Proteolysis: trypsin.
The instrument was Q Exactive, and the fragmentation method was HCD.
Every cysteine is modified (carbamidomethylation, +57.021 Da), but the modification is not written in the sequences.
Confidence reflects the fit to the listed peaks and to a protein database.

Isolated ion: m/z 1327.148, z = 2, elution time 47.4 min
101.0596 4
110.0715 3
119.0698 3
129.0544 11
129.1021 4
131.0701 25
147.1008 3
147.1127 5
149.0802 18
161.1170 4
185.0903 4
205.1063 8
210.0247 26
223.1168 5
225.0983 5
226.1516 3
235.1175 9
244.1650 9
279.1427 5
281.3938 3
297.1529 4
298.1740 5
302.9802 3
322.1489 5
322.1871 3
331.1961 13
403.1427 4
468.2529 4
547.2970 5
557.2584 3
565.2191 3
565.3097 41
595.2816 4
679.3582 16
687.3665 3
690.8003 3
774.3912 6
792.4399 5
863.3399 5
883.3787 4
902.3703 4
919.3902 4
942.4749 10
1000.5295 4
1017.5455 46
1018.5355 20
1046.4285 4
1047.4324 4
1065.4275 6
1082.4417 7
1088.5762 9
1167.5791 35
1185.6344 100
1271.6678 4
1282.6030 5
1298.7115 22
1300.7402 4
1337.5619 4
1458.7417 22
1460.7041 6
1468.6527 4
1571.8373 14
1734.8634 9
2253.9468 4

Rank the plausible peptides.
TTLSNGGCQYLCLPAPQINPHSPK
Confidence: 0.99

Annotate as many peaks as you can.
110.0715 immonium H, 129.1021 y1-H2O+, 147.1127 y1+, 185.0903 b2-H2O+, 225.0983 internal-HS, 235.1175 internal-PH, 244.1650 y2+, 297.1529 internal-APQ, 298.1740 b3-H2O+, 322.1489 internal-PHS, 331.1961 y3+, 468.2529 y4+, 547.2970 y5-H2O+, 557.2584 b6-NH3+, 565.3097 y5+, 679.3582 y6+, 792.4399 y7+, 902.3703 b9-NH3+, 919.3902 b9+, 1000.5295 y9-NH3+, 1017.5455 y9+, 1065.4275 b10-NH3+, 1082.4417 b10+, 1088.5762 y10+, 1185.6344 y11+, 1298.7115 y12+, 1337.5619 b12-H2O+, 1458.7417 y13+, 1468.6527 b13+, 1571.8373 y14+

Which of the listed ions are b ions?
b9, b10 and b13.

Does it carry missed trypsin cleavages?
Zero.

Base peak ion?
m/z 1185.6344 is y11+: the last 11 residues (PAPQINPHSPK), charge 1+.